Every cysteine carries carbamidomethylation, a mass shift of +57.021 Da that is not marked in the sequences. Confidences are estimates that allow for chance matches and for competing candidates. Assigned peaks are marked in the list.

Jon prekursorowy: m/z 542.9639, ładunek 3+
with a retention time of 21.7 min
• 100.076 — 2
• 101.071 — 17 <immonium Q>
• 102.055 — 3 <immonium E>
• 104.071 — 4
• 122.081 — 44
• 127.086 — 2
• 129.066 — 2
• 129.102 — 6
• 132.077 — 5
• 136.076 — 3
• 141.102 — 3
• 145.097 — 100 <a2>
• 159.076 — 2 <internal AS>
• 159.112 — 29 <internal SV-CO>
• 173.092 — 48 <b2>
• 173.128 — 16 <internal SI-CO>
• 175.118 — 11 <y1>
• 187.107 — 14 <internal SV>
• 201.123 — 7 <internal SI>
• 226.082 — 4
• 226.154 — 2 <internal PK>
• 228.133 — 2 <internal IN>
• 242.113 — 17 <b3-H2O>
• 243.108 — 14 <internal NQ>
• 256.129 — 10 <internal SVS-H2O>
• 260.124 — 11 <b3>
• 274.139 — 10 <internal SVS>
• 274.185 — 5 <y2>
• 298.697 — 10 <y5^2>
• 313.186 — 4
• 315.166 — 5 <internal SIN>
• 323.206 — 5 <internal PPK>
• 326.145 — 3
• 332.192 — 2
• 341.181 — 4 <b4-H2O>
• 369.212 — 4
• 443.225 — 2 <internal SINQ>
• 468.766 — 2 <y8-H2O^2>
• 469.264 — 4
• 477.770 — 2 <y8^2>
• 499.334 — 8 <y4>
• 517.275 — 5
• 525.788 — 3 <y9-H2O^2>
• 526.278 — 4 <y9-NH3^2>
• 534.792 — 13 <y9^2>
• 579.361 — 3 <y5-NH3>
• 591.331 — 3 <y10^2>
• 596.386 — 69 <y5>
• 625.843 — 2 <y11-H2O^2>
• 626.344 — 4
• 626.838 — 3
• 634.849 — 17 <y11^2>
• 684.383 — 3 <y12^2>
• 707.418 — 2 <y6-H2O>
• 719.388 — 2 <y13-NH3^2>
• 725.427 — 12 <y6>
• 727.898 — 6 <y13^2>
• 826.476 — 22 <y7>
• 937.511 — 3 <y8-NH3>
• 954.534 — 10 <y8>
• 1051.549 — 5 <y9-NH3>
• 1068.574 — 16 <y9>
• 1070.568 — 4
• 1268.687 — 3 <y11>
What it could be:
#1 TASVSINQTEPPKVR - 99%
Mods: none
Error: -2.3 ppm
Matched intensity: 84%
From protein: Ephrin type-A receptor 2 (EPHA2, P29317)
Residues: 429-443
Species: Homo sapiens

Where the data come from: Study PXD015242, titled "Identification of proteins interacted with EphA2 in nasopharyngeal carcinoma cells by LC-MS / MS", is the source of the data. The sample analysed here came from Homo sapiens. The sample: strain: 5-8F nasopharyngeal carcinoma cell line; material: cell lysate; health: nasopharyngeal carcinoma; extract: anti-EphA2 co-immunoprecipitate, SDS-PAGE in-gel tryptic digest. Proteins were cut into peptides with trypsin. The instrument was Q Exactive, and the fragmentation method was HCD.